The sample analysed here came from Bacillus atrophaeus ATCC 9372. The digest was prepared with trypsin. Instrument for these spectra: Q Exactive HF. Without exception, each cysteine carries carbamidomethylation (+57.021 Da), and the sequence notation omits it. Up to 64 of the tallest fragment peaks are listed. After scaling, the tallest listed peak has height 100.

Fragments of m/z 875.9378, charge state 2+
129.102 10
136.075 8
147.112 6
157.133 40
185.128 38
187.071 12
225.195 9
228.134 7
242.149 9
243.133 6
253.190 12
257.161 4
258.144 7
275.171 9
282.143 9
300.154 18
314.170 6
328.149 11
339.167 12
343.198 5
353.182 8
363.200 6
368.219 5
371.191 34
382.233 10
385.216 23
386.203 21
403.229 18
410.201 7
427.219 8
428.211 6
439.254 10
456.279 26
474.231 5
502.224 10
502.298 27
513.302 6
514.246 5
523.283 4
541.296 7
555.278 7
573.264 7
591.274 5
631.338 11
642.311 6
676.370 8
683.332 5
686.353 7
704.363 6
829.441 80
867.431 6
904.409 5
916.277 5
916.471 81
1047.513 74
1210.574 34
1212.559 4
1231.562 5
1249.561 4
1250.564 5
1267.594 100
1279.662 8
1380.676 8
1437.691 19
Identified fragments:
ion	m/z
y1	147.112
y2	275.171
y3	403.229
y4	502.298
y5	631.338
y7	829.441
y8	916.471
y9	1047.513
y10	1210.574
y11	1267.594
y12	1380.676
y13	1437.691
b2	185.128
b3	314.170
b4	371.191
b6	541.296
b7	704.363
b12	1249.561
y1-H2O	129.102
y2-H2O	257.161
y2-NH3	258.144
y3-H2O	385.216
y3-NH3	386.203
y11-NH3	1250.564
b4-H2O	353.182
b6-H2O	523.283
b7-H2O	686.353
b12-H2O	1231.562
a2	157.133
a4	343.198
a6	513.302
int(EG)	187.071
int(VQ)	228.134
int(LE)	243.133
int(LEG-H2O)	282.143
int(LEG)	300.154
int(PTE)	328.149
int(PTEV)	427.219
int(PTEVQ)	555.278
int(PTEVQQ)	683.332
imm(Y)	136.075
Candidate sequences:
* ALEGLGYMSPTEVQQK 99%
Modified residues: none
Elemental formula: C76H123N19O26S
Theoretical neutral mass: 1749.8607 Da
Precursor error: +0.2 ppm
Backbone bonds with an ion: 13 of 15
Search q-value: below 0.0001
From protein: ATP-dependent RNA helicase DbpA (dbpA, A0ABN3ZFV8)
Protein positions: 18-33
Organism: Bacillus atrophaeus